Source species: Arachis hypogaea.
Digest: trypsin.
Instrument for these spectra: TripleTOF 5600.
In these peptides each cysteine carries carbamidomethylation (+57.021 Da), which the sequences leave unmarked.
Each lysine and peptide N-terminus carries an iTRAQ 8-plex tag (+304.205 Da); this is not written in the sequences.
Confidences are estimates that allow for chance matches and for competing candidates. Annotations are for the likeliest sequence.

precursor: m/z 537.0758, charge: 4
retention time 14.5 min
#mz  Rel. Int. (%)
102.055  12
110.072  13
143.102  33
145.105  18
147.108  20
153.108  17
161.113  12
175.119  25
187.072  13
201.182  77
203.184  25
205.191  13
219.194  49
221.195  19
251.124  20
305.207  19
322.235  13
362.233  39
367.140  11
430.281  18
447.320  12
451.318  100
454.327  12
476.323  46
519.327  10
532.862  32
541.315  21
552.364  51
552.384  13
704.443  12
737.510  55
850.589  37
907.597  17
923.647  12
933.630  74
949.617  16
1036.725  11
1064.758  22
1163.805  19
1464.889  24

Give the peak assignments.
y1 +K	451.318
y2 +T	552.364
b1 +K	737.510
b2 +L	850.589
b3 2+ +T	476.323
b4 2+ +I	532.862
b5 +V	1163.805
b7 2+ +ED	704.443
b8 +G	1464.889
b3-H2O	933.630
a3	923.647
int. GE	187.072
imm(E)	102.055

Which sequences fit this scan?
1. KLTIVEDGETK [99%]

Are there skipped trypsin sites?
Number missed: 1, directly after K1.

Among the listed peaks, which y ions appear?
y1 and y2.

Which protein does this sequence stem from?
Bet v I/Major latex protein domain-containing protein (Ahy_B01g055598, A0A445AWT1), residues 54 to 64; number of other genes with the same peptide: 5.